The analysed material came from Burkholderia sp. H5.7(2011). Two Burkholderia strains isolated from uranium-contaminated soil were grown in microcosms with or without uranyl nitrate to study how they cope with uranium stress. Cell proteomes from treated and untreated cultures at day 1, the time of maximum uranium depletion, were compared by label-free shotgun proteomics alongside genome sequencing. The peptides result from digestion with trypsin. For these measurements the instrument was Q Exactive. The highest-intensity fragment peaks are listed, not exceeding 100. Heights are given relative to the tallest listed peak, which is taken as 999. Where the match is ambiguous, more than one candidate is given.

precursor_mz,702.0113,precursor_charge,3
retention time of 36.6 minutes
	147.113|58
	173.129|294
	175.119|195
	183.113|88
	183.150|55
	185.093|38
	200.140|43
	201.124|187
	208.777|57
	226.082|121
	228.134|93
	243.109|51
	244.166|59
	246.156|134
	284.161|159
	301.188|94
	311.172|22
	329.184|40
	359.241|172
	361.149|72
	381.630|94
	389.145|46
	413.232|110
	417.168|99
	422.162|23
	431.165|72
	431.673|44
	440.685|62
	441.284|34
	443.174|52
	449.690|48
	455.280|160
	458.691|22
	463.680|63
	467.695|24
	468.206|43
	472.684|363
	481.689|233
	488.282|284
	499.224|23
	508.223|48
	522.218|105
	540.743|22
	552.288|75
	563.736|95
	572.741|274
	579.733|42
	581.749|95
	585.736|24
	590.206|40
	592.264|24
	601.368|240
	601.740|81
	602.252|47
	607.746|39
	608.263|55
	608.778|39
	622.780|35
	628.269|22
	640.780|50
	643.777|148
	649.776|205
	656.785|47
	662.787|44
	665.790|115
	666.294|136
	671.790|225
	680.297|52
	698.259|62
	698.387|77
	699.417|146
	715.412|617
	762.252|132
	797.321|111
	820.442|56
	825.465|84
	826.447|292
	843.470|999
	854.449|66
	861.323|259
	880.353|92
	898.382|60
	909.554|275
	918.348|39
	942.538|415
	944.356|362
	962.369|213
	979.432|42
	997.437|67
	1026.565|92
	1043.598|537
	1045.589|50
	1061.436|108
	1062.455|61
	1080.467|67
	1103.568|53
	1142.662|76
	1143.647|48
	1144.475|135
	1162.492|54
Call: M[Oxidation]TGHM[Oxidation]GDVTVTVQNLEIAR
Posterior probability: 0.99
Modifications: oxidation on M1 and oxidation on M5
Elemental formula: C86H146N26O31S2
Monoisotopic mass: 2103.0089 Da
Intensity explained: 67%
Cleavages seen: 14 of 18
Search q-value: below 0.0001
Precursor neutral mass: 2103.012 Da
Identified fragments:
173.129: int(VT-CO)
175.119: y(1)
183.113: int(VT-H2O)
185.093: b(2)-CH4SO
200.140: int(VQ-CO)
201.124: int(VT)
228.134: int(VQ)
243.109: int(QN)
246.156: y(2)
301.188: y(5)^2
311.172: int(TVQ-H2O)
329.184: int(TVQ)
359.241: y(3)
381.630: b(7)^2
413.232: y(7)-H2O^2
422.162: b(8)-H2O^2
431.165: b(8)^2
443.174: b(4)
472.684: b(9)-H2O^2
481.689: b(9)^2
488.282: y(4)
522.218: b(10)-H2O^2
572.741: b(11)-H2O^2
581.749: b(11)^2
590.206: b(5)
601.368: y(5)
698.259: b(7)-CH4SO
698.387: y(6)-NH3
715.412: y(6)
762.252: b(7)
797.321: b(8)-CH4SO
825.465: y(7)-H2O
826.447: y(7)-NH3
843.470: y(7)
861.323: b(8)
942.538: y(8)
944.356: b(9)-H2O
962.369: b(9)
997.437: b(10)-CH4SO
1026.565: y(9)-NH3
1043.598: y(9)
1061.436: b(10)
1142.662: y(10)
1144.475: b(11)-H2O
1162.492: b(11)